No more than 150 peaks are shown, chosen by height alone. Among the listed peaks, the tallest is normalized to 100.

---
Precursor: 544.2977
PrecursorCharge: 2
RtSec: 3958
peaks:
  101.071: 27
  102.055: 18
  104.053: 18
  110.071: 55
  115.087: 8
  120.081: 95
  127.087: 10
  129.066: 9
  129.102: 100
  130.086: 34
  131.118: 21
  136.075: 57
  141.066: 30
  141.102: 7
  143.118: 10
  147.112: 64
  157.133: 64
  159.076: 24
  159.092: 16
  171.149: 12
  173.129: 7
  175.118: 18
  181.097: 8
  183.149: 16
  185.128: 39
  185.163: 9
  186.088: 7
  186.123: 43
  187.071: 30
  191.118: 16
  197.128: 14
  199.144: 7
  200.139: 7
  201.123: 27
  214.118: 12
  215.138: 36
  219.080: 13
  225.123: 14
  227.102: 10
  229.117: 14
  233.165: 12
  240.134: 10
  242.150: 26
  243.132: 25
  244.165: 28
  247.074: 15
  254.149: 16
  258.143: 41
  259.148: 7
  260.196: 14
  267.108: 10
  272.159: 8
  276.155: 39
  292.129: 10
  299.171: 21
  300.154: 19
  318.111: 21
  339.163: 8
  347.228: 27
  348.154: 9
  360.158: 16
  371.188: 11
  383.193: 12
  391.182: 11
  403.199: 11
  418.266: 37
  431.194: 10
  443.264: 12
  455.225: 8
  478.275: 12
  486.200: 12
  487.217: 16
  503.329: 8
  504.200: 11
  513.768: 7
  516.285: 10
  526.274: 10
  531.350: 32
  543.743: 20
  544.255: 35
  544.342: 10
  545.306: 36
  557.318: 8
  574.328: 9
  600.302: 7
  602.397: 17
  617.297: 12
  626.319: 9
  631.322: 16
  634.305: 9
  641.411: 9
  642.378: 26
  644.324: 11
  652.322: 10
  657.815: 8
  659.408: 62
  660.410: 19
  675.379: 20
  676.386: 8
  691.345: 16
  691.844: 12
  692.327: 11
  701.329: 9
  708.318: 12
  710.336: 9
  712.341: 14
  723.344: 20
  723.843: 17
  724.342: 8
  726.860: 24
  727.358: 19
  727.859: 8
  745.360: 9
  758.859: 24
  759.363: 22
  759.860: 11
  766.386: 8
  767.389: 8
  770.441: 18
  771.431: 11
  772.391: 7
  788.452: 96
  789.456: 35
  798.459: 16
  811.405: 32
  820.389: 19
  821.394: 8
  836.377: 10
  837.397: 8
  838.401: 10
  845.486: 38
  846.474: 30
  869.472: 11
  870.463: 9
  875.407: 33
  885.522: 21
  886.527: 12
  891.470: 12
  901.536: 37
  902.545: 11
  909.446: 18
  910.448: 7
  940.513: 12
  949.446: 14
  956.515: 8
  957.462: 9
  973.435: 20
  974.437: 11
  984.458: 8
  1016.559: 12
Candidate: ADLEQIASLK
Estimated probability: 90%
Close rivals: nothing close
Modifications: none
Formula: C47H82N12O17
Calculated mass: 1086.5921 Da
Precursor neutral mass: 1086.581 Da
Residues the ladder does not order: none
Identified fragments:
| m/z | ion |
|---|---|
| 101.071 | imm Q |
| 102.055 | imm E |
| 129.102 | y1-H2O |
| 130.086 | y1-NH3 |
| 147.112 | y1 |
| 159.076 | a2 |
| 187.071 | b2 |
| 260.196 | y2 |
| 272.159 | a3 |
| 300.154 | b3 |
| 347.228 | y3 |
| 418.266 | y4 |
| 531.350 | y5 |
| 642.378 | y6-NH3 |
| 652.322 | b6-H2O |
| 659.408 | y6 |
| 660.410 | y6 isotope |
| 770.441 | y7-H2O |
| 771.431 | y7-NH3 |
| 788.452 | y7 |
| 789.456 | y7 isotope |
| 901.536 | y8 |
| 902.545 | y8 isotope |
| 1016.559 | y9 |
Probably mixed in: IAMDLLHQGM[Oxidation]IDEK, 3+, precursor 543.94. Ions: b2 185.128, y2 276.155, y3 391.182, b4 431.194, y6 708.318, y7 836.377, y8 973.435

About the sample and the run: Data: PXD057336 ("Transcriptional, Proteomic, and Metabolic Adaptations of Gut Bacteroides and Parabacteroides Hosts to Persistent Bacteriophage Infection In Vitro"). Peptides were produced with trypsin as the protease. Mass spectrometer Orbitrap Exploris 480, fragmentation HCD.